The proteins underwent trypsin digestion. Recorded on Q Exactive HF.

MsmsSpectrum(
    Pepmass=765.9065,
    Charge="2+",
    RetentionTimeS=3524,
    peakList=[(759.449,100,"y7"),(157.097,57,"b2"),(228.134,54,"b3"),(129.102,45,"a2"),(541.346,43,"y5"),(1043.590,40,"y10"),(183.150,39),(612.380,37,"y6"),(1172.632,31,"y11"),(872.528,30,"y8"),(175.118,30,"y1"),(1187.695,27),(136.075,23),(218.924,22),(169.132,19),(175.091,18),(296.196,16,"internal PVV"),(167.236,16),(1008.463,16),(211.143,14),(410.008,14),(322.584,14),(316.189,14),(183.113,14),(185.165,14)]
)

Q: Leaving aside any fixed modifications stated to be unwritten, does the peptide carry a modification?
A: The answer is no.

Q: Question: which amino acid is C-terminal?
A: R (arginine).

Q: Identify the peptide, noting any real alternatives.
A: GVAMEGNIFAPVVAR
Match confidence: firm

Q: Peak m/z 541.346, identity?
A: It is y5 at m/z 541.346: the last 5 residues (PVVAR), charge 1+.

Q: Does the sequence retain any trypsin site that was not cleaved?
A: Missed cleavages: none.

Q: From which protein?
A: Endoplasmic reticulum chaperone BIP (ABL_06241, A0A117E173, Aspergillus niger), residues 407 to 421 (other genes whose proteins hold it: 4).